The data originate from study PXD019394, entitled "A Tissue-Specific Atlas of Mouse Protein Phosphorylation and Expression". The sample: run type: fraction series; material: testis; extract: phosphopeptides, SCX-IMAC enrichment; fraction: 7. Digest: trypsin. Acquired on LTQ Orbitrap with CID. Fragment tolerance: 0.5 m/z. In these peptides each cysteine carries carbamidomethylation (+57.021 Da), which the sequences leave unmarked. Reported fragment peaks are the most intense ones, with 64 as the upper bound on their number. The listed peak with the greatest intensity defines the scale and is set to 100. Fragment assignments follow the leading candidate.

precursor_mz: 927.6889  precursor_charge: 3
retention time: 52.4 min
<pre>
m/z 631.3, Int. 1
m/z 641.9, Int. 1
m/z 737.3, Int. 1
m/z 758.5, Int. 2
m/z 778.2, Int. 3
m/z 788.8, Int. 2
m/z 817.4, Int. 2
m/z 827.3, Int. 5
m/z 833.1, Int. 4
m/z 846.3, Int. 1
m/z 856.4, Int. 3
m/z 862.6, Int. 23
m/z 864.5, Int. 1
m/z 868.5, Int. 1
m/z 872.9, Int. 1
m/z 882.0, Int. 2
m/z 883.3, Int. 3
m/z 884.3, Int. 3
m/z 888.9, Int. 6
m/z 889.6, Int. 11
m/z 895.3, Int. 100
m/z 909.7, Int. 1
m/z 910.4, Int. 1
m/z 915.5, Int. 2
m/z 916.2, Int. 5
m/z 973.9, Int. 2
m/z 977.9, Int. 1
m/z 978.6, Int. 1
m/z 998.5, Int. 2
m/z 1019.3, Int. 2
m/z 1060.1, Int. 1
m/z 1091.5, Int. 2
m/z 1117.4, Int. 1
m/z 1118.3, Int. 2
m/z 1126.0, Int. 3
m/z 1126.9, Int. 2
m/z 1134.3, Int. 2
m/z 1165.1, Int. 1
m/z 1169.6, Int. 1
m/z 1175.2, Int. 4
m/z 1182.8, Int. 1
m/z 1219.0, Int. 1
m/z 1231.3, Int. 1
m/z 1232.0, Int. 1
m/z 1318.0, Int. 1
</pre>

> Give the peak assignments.
817.4 is b(8)-H3PO4, 833.1 is b(15)-H3PO4^2, 884.3 is y(14)^2, 895.3 is parent-H3PO4^3, 1091.5 is y(18)^2, 1126.0 is y(19)-H3PO4^2, 1134.3 is y(9), 1175.2 is y(19)^2

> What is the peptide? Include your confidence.
FGDIS[Phospho]EGEVDHSFFDS[Phospho]DFEDAKK [85%]; alternatively FGDIS[Phospho]EGEVDHS[Phospho]FFDSDFEDAKK [15%]
Localization is not certain.

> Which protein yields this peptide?
Cilia- and flagella-associated protein 97 (Cfap97, Q6ZPR1), residues 4 to 26.

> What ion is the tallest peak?
That's parent-H3PO4^3 at m/z 895.3, in other words the whole peptide after loss of phosphoric acid.